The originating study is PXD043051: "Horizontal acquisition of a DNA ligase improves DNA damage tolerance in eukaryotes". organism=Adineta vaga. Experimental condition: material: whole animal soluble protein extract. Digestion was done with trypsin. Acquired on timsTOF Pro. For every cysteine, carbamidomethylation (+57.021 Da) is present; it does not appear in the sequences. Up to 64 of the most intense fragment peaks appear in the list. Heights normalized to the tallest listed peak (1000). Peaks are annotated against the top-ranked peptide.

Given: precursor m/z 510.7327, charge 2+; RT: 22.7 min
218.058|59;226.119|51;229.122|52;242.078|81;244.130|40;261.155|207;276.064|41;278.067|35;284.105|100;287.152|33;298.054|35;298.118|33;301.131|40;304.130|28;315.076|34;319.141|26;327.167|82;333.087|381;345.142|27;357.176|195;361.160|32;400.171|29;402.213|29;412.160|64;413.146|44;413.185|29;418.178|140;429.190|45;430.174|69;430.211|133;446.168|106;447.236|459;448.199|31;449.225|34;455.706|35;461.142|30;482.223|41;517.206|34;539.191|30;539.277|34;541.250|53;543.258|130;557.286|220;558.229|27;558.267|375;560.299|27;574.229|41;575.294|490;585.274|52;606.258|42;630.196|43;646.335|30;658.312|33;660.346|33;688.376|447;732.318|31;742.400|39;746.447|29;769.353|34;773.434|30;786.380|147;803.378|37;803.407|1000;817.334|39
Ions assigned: y2+ 261.16; y3+ 447.24; y4+ 575.29; y5+ 688.38; y6+ 803.41; y6++ 402.21; y7++ 482.22; b2+ 218.06; b3+ 333.09; b4+ 446.17; b5+ 574.23; y2-NH3+ 244.13; y3-NH3+ 430.21; y4-H2O+ 557.29; y4-NH3+ 558.27; y6-NH3+ 786.38; b3-H2O+ 315.08; a4+ 418.18; internal-CD 276.06; internal-WN 301.13; internal-DIQ 357.18; internal-QWN 429.19; internal-CDIQ 517.21; internal-DIQW 543.26
Possible identities:
1. GCDIQWNK [0.99]
Error: +1.4 ppm; Explained intensity: 75%; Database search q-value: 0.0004; Residues the ladder does not order: N7-K8